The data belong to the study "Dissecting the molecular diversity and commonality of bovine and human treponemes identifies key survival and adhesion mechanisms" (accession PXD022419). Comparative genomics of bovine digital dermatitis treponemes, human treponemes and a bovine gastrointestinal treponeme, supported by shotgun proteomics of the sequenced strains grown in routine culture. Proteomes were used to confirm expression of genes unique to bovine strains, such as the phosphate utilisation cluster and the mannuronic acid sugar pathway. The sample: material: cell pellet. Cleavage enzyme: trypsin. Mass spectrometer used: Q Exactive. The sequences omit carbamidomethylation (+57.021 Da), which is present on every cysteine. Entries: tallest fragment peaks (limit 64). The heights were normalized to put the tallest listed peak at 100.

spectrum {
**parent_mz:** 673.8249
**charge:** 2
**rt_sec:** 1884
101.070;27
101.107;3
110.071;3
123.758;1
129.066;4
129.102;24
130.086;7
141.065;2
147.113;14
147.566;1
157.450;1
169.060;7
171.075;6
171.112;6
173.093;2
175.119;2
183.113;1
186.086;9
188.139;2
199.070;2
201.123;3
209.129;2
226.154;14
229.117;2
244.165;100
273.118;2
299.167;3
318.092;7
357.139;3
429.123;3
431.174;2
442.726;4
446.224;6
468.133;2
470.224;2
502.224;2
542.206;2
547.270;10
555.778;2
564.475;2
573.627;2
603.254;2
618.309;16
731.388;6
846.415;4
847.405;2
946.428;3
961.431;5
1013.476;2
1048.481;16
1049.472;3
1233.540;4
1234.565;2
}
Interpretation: IGQSDDLATSDPK
Estimated confidence: confident
Molecular formula: C55H91N15O24
Matched intensity: 80%
Cleavages seen: 11 of 12
Explained peaks:
m/z 101.070: Q immonium
m/z 101.107: K immonium
m/z 129.102: y1-18
m/z 130.086: y1-17
m/z 147.113: y1
m/z 171.112: b2
m/z 173.093: int(AT)
m/z 186.086: int(GQ)
m/z 201.123: int(DL-28)
m/z 226.154: y2-18
m/z 229.117: int(DL)
m/z 244.165: y2
m/z 273.118: int(GQS)
m/z 299.167: b3
m/z 318.092: int(SDD)
m/z 431.174: int(SDDL)
m/z 446.224: y4
m/z 547.270: y5
m/z 618.309: y6
m/z 731.388: y7
m/z 846.415: y8
m/z 961.431: y9
m/z 1048.481: y10
m/z 1233.540: y12